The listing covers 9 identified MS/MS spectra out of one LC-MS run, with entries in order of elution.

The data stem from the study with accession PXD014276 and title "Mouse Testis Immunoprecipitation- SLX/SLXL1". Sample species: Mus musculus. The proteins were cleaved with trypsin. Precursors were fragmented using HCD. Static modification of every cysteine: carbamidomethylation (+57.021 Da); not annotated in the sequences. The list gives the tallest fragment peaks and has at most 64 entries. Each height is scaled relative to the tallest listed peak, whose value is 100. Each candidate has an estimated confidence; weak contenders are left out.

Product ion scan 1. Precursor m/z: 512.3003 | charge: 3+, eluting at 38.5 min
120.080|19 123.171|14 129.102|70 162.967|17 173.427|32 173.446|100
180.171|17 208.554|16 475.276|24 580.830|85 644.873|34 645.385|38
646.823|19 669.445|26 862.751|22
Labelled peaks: 580.830 = y10++; 129.102 = y1-H2O; 644.873 = y11++; 669.445 = y6; 120.080 = immonium F
Best hit: VFKPEQHGVRPIK
Estimated probability: 0.90
Modified residues: none; Mass error: +0.7 ppm

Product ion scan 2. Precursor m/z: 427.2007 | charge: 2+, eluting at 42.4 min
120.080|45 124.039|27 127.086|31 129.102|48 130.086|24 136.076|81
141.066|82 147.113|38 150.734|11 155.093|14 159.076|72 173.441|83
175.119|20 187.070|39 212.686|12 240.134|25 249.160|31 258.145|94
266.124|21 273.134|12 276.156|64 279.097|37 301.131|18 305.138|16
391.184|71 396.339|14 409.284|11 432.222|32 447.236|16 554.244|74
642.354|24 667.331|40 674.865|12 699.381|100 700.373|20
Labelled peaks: 258.145 = y2-H2O; 136.076 = immonium Y; 554.244 = y4; 159.076 = a2; 391.184 = y3; 276.156 = y2; 129.102 = y1-H2O; 667.331 = y5; 187.070 = b2; 147.113 = y1; 279.097 = int(YD); 130.086 = y1-NH3
Best hit: GELYDEK
Estimated probability: 0.99
Modified residues: none; Mass error: +0.4 ppm

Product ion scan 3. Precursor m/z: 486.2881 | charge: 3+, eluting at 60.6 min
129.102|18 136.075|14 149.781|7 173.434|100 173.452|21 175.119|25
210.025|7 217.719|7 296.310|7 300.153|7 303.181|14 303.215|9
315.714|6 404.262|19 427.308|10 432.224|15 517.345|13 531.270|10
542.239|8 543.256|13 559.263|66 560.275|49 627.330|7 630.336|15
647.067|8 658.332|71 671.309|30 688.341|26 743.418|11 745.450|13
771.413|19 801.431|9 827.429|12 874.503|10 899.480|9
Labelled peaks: 175.119 = y1; 404.262 = y3; 517.345 = y4; 745.450 = y6; 827.429 = b7; 874.503 = y7; 303.215 = y2; 315.714 = y5++
Best hit: KVQQVEDLLTKR
Estimated probability: 0.99
Modified residues: none; Mass error: +1.1 ppm

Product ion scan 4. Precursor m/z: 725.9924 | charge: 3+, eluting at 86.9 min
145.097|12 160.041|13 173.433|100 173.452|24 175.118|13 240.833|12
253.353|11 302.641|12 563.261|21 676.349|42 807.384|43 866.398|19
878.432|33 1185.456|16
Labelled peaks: 807.384 = y6; 676.349 = y5; 878.432 = y7; 563.261 = y4; 1185.456 = b11; 175.118 = y1; 145.097 = a2
Best hit: ATMNNTHGDQDLAMLCEVR
Estimated probability: 0.90
Modified residues: only the fixed ones; Mass error: +2.1 ppm

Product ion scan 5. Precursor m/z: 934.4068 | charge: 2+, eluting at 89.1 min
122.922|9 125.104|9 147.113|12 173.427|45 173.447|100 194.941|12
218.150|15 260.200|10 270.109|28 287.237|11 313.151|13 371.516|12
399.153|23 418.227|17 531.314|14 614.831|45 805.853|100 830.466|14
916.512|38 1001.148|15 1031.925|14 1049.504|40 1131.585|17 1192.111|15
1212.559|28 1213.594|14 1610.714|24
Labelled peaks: 805.853 = y14++; 1049.504 = y9; 1212.559 = y10; 270.109 = int(PGD); 1610.714 = y14; 399.153 = int(PGDE); 147.113 = y1; 260.200 = y2
Best hit: EQPGDEYSEEEESVLK
Estimated probability: 0.90
Modified residues: none; Mass error: -0.9 ppm

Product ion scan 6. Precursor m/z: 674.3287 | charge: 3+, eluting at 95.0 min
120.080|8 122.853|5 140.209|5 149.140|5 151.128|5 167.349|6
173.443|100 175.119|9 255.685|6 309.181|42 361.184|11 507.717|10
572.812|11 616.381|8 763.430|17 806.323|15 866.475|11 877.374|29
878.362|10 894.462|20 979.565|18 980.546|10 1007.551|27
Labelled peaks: 877.374 = y8; 1007.551 = b8; 894.462 = b7; 763.430 = b6; 806.323 = y7; 572.812 = b9++; 361.184 = y3; 866.475 = a7; 507.717 = y9++; 175.119 = y1; 120.080 = immonium F
Best hit: RQFLFAMLHAQDSDEGR
Estimated probability: 0.90
Modified residues: none; Mass error: +2.9 ppm

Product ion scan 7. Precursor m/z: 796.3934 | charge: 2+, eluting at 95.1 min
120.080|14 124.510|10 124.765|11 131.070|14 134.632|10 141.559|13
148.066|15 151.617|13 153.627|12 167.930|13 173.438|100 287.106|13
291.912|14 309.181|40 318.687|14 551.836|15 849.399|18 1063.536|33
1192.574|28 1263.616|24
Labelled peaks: 1063.536 = y9; 1192.574 = y10; 1263.616 = y11; 849.399 = y7
Best hit: LSQAELTESLEESR
Estimated probability: 0.90
Modified residues: none; Mass error: -0.9 ppm

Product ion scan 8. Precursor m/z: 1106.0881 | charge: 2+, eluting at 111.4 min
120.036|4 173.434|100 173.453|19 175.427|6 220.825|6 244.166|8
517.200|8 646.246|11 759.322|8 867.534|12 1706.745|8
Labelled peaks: 867.534 = y8; 646.246 = b5; 244.166 = y2; 759.322 = b6; 517.200 = b4
Best hit: (pyro)-QYNQEITDLKQPVLVSQPK
Estimated probability: 0.90
Modified residues: cyclisation to pyroglutamate on the N-terminus; Mass error: +1.5 ppm

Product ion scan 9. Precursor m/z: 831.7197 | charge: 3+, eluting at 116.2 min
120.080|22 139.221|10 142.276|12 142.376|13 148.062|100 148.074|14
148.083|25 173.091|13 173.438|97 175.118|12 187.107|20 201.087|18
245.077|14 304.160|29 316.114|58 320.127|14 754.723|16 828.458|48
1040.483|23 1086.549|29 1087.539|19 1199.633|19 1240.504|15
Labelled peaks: 316.114 = b3; 828.458 = y7; 1086.549 = y9; 304.160 = y2; 120.080 = immonium F; 1199.633 = y10; 201.087 = b2; 173.091 = a2; 175.118 = y1
Best hit: AEDVSAMEEANFLEEPLAKDER
Estimated probability: 0.90
Modified residues: none; Mass error: -0.2 ppm